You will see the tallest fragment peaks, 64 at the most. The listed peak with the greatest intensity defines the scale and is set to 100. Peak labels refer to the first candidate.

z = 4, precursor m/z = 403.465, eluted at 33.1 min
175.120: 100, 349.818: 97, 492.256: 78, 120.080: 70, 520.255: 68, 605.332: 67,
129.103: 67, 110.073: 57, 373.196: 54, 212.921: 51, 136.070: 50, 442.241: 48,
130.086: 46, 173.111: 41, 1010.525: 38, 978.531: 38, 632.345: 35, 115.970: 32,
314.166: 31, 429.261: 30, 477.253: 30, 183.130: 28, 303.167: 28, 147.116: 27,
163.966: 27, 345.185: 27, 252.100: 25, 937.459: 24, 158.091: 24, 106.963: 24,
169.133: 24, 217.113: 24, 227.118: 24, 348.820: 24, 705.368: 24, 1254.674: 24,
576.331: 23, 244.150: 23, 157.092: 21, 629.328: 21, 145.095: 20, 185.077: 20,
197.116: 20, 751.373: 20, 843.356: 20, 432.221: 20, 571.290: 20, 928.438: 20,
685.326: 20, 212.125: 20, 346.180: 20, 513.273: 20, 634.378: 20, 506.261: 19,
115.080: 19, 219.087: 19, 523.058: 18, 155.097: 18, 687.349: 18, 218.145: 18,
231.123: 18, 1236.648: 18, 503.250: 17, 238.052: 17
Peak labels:
175.120	y1
303.167	y8^3+
978.531	y9
520.255	b4
158.091	y1-NH3
477.253	y3-NH3
576.331	y4-NH3
705.368	y5-NH3
227.118	b2-NH3
687.349	b6-NH3
345.185	a3
492.256	a4
120.080	imm. F
Interpretation: SREFIAGGAEVYRR - 90%
PTMs: none
Calculated mass: 1609.8325 Da
Intensity explained: 27%
Bond coverage: 4 of 13
From protein: Phosphomethylpyrimidine synthase (thiC, Q8NQW7)
Neutral mass: 1609.831 Da

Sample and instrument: Biological source: Corynebacterium glutamicum ATCC 13032. Conditions of this sample: strain: ATCC 13032; genotype: wild type; material: cells; medium: glucose minimal medium; time: late exponential phase; treatment: regular iron; dose: 36 µM iron. Cleavage enzyme: trypsin. Data acquired on TripleTOF 6600.